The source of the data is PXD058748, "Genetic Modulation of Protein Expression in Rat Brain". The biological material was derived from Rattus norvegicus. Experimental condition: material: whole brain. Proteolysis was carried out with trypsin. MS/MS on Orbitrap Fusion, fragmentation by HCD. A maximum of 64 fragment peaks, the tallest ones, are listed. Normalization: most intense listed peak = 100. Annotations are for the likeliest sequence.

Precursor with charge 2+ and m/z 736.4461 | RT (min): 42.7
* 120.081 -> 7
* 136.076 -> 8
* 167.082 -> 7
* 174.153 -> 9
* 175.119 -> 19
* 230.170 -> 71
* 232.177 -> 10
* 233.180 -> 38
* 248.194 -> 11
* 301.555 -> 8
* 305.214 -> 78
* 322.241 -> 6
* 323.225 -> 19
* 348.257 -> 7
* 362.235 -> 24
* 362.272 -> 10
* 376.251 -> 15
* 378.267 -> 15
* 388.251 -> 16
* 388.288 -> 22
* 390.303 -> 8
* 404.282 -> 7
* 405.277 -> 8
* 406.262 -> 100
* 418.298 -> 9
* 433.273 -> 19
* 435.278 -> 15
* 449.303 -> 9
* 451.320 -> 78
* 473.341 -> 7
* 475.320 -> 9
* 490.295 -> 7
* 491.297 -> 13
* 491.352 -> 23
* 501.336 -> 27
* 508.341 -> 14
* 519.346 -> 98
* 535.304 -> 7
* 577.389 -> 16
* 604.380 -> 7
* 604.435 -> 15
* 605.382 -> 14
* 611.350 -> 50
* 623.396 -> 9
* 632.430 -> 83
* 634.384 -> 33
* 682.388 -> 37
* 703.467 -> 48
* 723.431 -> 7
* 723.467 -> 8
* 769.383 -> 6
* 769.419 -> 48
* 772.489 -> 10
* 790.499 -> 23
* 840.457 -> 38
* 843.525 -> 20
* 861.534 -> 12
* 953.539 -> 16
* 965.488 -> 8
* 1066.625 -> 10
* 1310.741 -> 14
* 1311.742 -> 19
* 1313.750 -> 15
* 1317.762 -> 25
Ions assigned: 305.214: whole tag | 378.267: a1 | 406.262: b1 | 451.320: y1 | 491.352: a2 | 501.336: b2-18 | 519.346: b2 | 604.435: a3 | 611.350: y2 | 632.430: b3 | 682.388: y3 | 703.467: b4 | 769.419: y4 | 772.489: b5-18 | 790.499: b5 | 840.457: y5 | 843.525: b6-18 | 861.534: b6 | 953.539: y6 | 1066.625: y7
Candidate: [TMTpro]-TLLASAC[Carbamidomethyl]K[TMTpro] (prob. 99%)
Chemical formula: C52[13C]14H116N12[15N]4O18S | Precursor mass error: +3.5 ppm | Intensity explained: 57% | Backbone bonds with an ion: 7 of 7 | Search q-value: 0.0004 | Protein match: Elongator complex protein 2 (Elp2, Q496Z0) | Organism: Rattus norvegicus | Measured neutral mass: 1470.878 Da | Residues whose order the peaks leave open: none